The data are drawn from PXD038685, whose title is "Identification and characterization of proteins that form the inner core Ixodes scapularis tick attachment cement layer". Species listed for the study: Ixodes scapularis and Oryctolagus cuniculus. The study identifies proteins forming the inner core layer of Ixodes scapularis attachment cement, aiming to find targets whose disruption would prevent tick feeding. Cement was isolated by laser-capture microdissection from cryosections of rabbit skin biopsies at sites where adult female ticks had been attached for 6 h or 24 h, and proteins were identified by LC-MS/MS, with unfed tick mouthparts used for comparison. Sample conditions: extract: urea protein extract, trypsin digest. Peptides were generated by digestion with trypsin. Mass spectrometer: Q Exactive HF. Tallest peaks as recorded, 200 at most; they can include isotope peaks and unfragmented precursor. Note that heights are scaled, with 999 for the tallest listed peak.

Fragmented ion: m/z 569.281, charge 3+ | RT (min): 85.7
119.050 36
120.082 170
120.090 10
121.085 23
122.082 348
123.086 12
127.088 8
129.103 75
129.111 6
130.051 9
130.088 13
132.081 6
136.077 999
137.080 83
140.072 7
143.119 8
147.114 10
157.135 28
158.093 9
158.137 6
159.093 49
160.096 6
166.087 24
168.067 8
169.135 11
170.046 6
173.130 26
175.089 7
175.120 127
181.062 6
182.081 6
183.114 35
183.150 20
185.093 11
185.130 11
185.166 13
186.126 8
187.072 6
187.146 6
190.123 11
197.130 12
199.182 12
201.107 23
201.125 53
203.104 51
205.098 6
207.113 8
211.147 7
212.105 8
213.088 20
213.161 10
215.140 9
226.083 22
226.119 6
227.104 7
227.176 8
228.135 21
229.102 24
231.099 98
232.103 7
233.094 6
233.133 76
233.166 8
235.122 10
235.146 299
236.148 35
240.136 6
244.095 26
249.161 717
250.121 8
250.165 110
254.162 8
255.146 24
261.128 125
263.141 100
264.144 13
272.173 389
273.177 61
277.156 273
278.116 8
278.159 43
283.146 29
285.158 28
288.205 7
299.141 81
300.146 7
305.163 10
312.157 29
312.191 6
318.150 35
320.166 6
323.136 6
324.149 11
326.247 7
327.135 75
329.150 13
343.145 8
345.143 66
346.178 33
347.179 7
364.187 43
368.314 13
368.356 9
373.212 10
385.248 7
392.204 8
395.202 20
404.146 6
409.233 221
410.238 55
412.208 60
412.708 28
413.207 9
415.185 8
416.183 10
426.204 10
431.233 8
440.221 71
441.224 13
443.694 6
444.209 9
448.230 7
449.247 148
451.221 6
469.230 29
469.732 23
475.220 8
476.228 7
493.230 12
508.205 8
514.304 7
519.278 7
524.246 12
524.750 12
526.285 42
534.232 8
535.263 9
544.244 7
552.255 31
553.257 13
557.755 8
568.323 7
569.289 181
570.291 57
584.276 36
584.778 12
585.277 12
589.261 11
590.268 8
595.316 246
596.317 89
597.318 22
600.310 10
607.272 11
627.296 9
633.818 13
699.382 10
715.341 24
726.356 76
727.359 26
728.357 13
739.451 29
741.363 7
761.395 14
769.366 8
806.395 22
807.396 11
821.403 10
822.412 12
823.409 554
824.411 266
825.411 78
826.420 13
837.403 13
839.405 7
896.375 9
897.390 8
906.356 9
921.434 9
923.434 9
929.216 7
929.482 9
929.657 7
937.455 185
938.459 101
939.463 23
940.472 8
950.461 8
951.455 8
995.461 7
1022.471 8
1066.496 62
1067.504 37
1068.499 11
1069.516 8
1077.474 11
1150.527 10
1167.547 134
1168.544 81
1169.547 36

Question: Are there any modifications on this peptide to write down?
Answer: No, none.

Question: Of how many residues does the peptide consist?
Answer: The peptide is 13 residues long.

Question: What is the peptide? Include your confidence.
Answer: LYYVTENPMWHPR
Estimated confidence: almost certain

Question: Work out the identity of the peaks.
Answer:
136.077 imm Y
137.080 imm Y iso1
158.093 y1-NH3
159.093 imm W
160.096 imm W iso1
173.130 int(VT-CO)
175.120 y1
183.114 int(VT-H2O)
201.107 int(PM-CO)
201.125 int(VT)
203.104 int(TE-CO)
212.105 int(NP)
213.088 int(TE-H2O)
226.083 int(EN-H2O)
229.102 int(PM)
231.099 int(TE)
232.103 int(TE) iso1
235.122 int(HP)
235.146 int(YV-CO)
236.148 int(YV-CO) iso1
244.095 int(EN)
249.161 a2
250.165 a2 iso1
254.162 y2-H2O
255.146 y2-NH3
263.141 int(YV)
264.144 int(YV) iso1
272.173 y2
273.177 y2 iso1
277.156 b2
278.159 b2 iso1
299.141 int(YY-CO)
300.146 int(YY-CO) iso1
324.149 int(WH)
327.135 int(YY)
343.145 int(NPM)
345.143 int(TEN)
346.178 int(YVT-H2O)
347.179 int(YVT-H2O) iso1
364.187 int(YVT)
392.204 y3-NH3
409.233 y3
410.238 y3 iso1
412.208 y6(2+)
412.708 y6(2+) iso1
413.207 y6(2+) iso2
415.185 int(PMW)
426.204 int(YYV)
440.221 b3
441.224 b3 iso1
444.209 int(VTEN)
469.230 y7(2+)
469.732 y7(2+) iso1
493.230 int(YVTE)
524.750 y8-H2O(2+)
584.276 y9(2+)
584.778 y9(2+) iso1
585.277 y9(2+) iso2
595.316 y4
596.317 y4 iso1
597.318 y4 iso2
715.341 y11(2+)
726.356 y5
727.359 y5 iso1
728.357 y5 iso2
823.409 y6
824.411 y6 iso1
825.411 y6 iso2
826.420 y6 iso3
937.455 y7
938.459 y7 iso1
939.463 y7 iso2
940.472 y7 iso3
1066.496 y8
1067.504 y8 iso1
1068.499 y8 iso2
1150.527 y9-NH3
1167.547 y9
1168.544 y9 iso1
1169.547 y9 iso2

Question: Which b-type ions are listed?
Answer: b2 and b3.

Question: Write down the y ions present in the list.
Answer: y1, y2, y3, y4, y5, y6, y7, y8, y9 and y11.

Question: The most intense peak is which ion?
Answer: The peak at m/z 136.077 comes from imm Y, that is, the immonium ion of tyrosine.

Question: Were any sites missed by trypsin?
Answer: No.